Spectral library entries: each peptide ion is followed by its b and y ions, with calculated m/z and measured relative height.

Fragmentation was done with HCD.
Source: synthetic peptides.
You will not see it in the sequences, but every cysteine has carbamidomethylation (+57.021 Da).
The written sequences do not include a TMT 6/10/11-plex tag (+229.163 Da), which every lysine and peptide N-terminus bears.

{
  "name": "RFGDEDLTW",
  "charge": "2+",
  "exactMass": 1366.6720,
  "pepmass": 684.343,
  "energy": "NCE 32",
  "peakList": [[205.097, 17, "y1"], [306.145, 17, "y2"], [353.198, 21, "b4^2"], [386.271, 2, "b1"], [417.719, 6, "b5^2"], [475.232, 100, "b6^2"], [531.775, 19, "b7^2"], [582.298, 29, "b8^2"], [705.388, 10, "b4"], [834.431, 2, "b5"], [949.458, 38, "b6"], [1062.542, 15, "b7"], [1163.589, 11, "b8"]]
}

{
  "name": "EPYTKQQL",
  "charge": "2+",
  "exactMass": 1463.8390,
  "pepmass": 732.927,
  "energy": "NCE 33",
  "peakList": [[359.213, 100, "b1"], [539.321, 6, "b5^2"], [553.824, 12, "y7^2"], [603.350, 19, "b6^2"], [667.379, 25, "b7^2"], [745.477, 6, "y4"], [846.525, 6, "y5"], [1106.641, 38, "y7"]]
}

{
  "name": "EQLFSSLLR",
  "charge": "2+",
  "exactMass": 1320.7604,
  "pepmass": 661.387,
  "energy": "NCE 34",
  "peakList": [[175.119, 100, "y1"], [288.203, 6, "y2"], [359.213, 39, "b1"], [401.287, 3, "y3"], [487.271, 24, "b2"], [488.319, 3, "y4"], [575.351, 10, "y5"], [600.355, 33, "b3"], [722.420, 17, "y6"], [747.424, 18, "b4"], [834.456, 10, "b5"], [835.504, 14, "y7"], [921.488, 26, "b6"], [963.562, 23, "y8"], [1034.572, 26, "b7"], [1147.656, 19, "b8"]]
}

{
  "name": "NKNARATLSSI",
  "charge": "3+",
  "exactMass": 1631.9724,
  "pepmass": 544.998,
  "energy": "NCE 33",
  "peakList": [[132.102, 69, "y1"], [219.134, 90, "y2"], [306.166, 16, "y3"], [344.213, 6, "b1"], [351.239, 12, "b2^2"], [408.261, 10, "b3^2"], [443.779, 12, "b4^2"], [521.830, 16, "b5^2"], [557.348, 4, "b6^2"], [607.872, 22, "b7^2"], [645.391, 10, "y10^2"], [664.414, 45, "b8^2"], [707.930, 100, "b9^2"], [751.446, 88, "b10^2"], [932.516, 4, "y9"]]
}

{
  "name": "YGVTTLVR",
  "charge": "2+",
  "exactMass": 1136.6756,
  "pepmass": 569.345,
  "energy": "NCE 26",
  "peakList": [[175.119, 100, "y1"], [274.187, 3, "y2"], [393.234, 26, "b1"], [450.255, 4, "b2"], [488.319, 3, "y4"], [549.323, 15, "b3"], [589.367, 13, "y5"], [650.371, 11, "b4"], [688.435, 5, "y6"], [745.457, 38, "y7"], [751.419, 36, "b5"], [864.503, 78, "b6"], [963.571, 74, "b7"]]
}

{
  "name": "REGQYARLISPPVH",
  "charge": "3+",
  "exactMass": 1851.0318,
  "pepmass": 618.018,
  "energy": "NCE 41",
  "peakList": [[156.077, 100, "y1"], [255.145, 1, "y2"], [352.198, 2, "y3"], [386.271, 3, "b1"], [432.232, 1, "b5^2"], [449.251, 3, "y4"], [467.751, 2, "b6^2"], [545.801, 10, "b7^2"], [572.335, 3, "b3"], [602.343, 3, "b8^2"], [658.885, 4, "b9^2"], [702.401, 4, "b10^2"], [799.454, 5, "b12^2"]]
}

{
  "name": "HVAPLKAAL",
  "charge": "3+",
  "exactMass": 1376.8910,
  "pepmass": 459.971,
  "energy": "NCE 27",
  "peakList": [[132.102, 7, "y1"], [184.118, 2, "b1^2"], [203.139, 8, "y2"], [233.652, 24, "b2^2"], [269.171, 55, "b3^2"], [274.176, 3, "y3"], [317.697, 14, "b4^2"], [367.229, 38, "b1"], [374.239, 5, "b5^2"], [421.289, 50, "y6^2"], [456.808, 1, "y7^2"], [466.298, 30, "b2"], [537.335, 100, "b3"], [552.868, 35, "b6^2"], [588.387, 21, "b7^2"], [623.905, 18, "b8^2"], [631.434, 15, "y4"], [744.518, 6, "y5"], [841.571, 27, "y6"]]
}

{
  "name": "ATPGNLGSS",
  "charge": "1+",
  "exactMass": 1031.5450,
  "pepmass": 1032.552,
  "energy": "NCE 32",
  "peakList": [[301.207, 36, "b1"], [402.255, 100, "b2"], [477.230, 2, "y5"], [534.252, 1, "y6"], [556.329, 11, "b4"], [631.305, 59, "y7"], [670.372, 54, "b5"], [732.352, 19, "y8"], [783.456, 32, "b6"], [840.478, 19, "b7"], [927.510, 20, "b8"]]
}

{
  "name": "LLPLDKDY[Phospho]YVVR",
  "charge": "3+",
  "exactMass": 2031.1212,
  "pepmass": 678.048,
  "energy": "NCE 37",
  "peakList": [[175.119, 100, "y1"], [187.132, 2, "y3^2"], [274.187, 22, "y2"], [343.254, 92, "b1"], [373.256, 5, "y3"], [456.338, 92, "b2"], [536.319, 5, "y4"], [553.391, 2, "b3"], [569.884, 9, "b6^2"], [626.320, 56, "y7^2"], [627.397, 49, "b7^2"], [666.475, 6, "b4"], [683.834, 7, "y8^2"], [748.912, 30, "b8^2"], [779.349, 22, "y5"], [781.502, 24, "b5"], [788.902, 40, "y10^2"], [830.444, 19, "b9^2"], [845.444, 14, "y11^2"], [879.978, 16, "b10^2"], [894.376, 4, "y6"], [929.512, 16, "b11^2"], [1251.634, 1, "y7"], [1576.797, 2, "y10"]]
}

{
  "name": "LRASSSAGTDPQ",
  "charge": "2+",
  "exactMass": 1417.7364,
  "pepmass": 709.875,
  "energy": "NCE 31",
  "peakList": [[147.076, 5, "y1"], [244.129, 31, "y2"], [359.156, 3, "y3"], [530.801, 2, "b9^2"], [588.315, 100, "b10^2"], [636.841, 2, "b11^2"], [902.526, 1, "b7"], [1060.595, 2, "b9"], [1175.622, 16, "b10"]]
}

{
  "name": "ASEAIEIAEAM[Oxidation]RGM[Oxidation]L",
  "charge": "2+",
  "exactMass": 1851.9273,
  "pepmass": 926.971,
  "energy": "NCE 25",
  "peakList": [[301.207, 74, "b1"], [336.159, 6, "y3"], [388.239, 35, "b2"], [492.260, 12, "y4"], [517.282, 70, "b3"], [588.319, 55, "b4"], [701.403, 81, "b5"], [710.332, 51, "y6"], [759.395, 53, "b12^2"], [787.906, 18, "b13^2"], [830.446, 100, "b6"], [839.375, 20, "y7"], [861.424, 61, "b14^2"], [910.412, 50, "y8"], [943.530, 70, "b7"], [1014.567, 39, "b8"], [1023.496, 28, "y9"], [1143.609, 52, "b9"], [1152.539, 26, "y10"], [1214.647, 24, "b10"], [1265.623, 16, "y11"], [1336.660, 19, "y12"], [1465.703, 7, "y13"], [1552.734, 15, "y14"]]
}

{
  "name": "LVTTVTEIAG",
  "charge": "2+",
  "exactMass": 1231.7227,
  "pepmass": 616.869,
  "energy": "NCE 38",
  "peakList": [[147.076, 11, "y2"], [260.160, 5, "y3"], [343.254, 17, "b1"], [442.323, 27, "b2"], [543.370, 35, "b3"], [644.418, 100, "b4"], [743.486, 56, "b5"], [844.534, 38, "b6"], [973.577, 77, "b7"]]
}

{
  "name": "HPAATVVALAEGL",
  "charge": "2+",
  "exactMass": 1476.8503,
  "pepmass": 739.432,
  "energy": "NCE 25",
  "peakList": [[132.102, 2, "y1"], [189.123, 2, "y2"], [318.166, 4, "y3"], [367.229, 3, "b1"], [389.203, 4, "y4"], [403.740, 11, "b6^2"], [453.274, 33, "b7^2"], [488.793, 100, "b8^2"], [502.287, 2, "y5"], [535.319, 1, "b3"], [545.335, 41, "b9^2"], [573.324, 3, "y6"], [580.853, 24, "b10^2"], [606.356, 1, "b4"], [645.374, 18, "b11^2"], [672.393, 2, "y7"], [673.885, 8, "b12^2"], [707.404, 4, "b5"], [806.472, 4, "b6"], [905.541, 9, "b7"], [976.578, 11, "b8"], [1089.662, 6, "b9"], [1160.699, 5, "b10"]]
}